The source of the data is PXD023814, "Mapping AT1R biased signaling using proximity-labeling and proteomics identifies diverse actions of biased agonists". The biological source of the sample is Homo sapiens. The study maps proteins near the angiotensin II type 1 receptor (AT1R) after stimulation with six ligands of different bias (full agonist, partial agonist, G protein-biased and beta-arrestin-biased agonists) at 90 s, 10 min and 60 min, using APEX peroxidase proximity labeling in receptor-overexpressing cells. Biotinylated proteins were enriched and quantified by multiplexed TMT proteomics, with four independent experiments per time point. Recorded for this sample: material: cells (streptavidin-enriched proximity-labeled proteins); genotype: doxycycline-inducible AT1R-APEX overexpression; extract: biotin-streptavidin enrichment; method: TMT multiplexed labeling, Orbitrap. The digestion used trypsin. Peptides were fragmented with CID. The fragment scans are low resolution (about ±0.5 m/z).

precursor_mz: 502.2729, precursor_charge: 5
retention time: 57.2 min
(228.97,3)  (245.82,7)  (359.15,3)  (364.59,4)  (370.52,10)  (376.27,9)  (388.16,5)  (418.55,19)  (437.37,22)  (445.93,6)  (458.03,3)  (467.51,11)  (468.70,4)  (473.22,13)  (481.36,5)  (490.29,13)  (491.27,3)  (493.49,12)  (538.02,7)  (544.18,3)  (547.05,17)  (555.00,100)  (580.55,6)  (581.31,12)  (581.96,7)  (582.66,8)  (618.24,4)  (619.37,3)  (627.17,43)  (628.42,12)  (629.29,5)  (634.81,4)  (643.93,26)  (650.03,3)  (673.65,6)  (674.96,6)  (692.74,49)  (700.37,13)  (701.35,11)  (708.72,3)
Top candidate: (tmt)-ITHSPLTIC(cam)FPEYTGANK(tmt), high
Molecular formula: C108[13C]8H181N25[15N]2O32S
Calculated monoisotopic mass: 2506.3296 Da
Precursor mass error: -0.6 ppm
Bonds covered: 6 of 17
From protein: Guanine nucleotide-binding protein G(i) subunit alpha-2 (GNAI2, P04899)
Organism: Homo sapiens
Measured neutral mass: 2506.328 Da
Residues whose order the peaks leave open: I1-H3, S4-I8, P11-A16
Ion assignments: 376.27 -> y1+ | 473.22 -> y2-NH3+ | 490.29 -> y2+ | 491.27 -> y2+ iso1 | 547.05 -> b8++ | 555.00 -> y8++ | 581.31 -> b3+ | 627.17 -> b9++ | 628.42 -> y9++ | 700.37 -> b10++